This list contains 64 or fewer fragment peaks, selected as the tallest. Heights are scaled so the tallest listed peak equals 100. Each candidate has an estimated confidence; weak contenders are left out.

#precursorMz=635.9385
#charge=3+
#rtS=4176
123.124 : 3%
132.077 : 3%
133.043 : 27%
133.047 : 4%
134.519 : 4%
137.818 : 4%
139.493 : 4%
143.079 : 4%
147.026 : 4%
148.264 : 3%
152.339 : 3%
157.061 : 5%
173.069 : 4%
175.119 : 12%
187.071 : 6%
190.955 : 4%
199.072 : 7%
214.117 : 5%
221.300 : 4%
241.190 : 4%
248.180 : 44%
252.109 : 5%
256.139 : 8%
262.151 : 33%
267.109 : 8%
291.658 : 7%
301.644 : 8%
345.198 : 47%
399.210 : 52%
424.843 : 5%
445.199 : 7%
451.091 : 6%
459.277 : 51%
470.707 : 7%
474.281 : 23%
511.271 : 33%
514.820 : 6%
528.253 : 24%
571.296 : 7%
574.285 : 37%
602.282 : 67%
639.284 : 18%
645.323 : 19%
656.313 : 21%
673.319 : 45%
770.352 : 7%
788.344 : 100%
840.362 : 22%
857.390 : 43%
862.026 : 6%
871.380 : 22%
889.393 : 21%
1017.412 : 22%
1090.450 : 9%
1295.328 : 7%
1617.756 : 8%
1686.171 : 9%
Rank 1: [TMT6plex]-S[Formyl]PC[Carbamidomethyl]ADTC[Carbamidomethyl]SNQEHSR - highly likely
Modified residues: a TMT 6/10/11-plex tag on the N-terminus, formylation on S1, carbamidomethylation on C3 and carbamidomethylation on C7
Chemical formula: C70[13C]4H117N24[15N]O30S2
Calculated mass: 1904.7944 Da
Mass error: -0.4 ppm
Bond coverage: 12 of 13
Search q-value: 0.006
Protein: Mucin-5AC (MUC5AC, P98088)
Matched peaks: imm C(cam) 133.043; y1 175.119; AD internal 187.071; y2 262.151; EH internal 267.109; b1 345.198; y3 399.210; y4 528.253; a3 574.285; b3 602.282; y5-17 639.284; a4 645.323; y5 656.313; b4 673.319; y6 770.352; b5 788.344; y7-17 840.362; y7 857.390; b6-18 871.380; b6 889.393; y8 1017.412

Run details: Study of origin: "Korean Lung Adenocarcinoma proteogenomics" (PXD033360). Taxon: Homo sapiens. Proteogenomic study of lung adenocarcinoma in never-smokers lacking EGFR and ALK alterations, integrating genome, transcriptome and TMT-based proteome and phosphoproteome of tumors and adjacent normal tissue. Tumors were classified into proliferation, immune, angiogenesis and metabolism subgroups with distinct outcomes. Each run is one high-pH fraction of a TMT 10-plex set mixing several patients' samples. Recorded for this sample: material: lung tissue; clinical group: never-smoker lung adenocarcinoma without EGFR or ALK alteration; extract: tryptic peptides, high-pH reversed-phase fraction, global proteome; fraction: 15. Enzyme: trypsin. Measured on Q Exactive (HCD).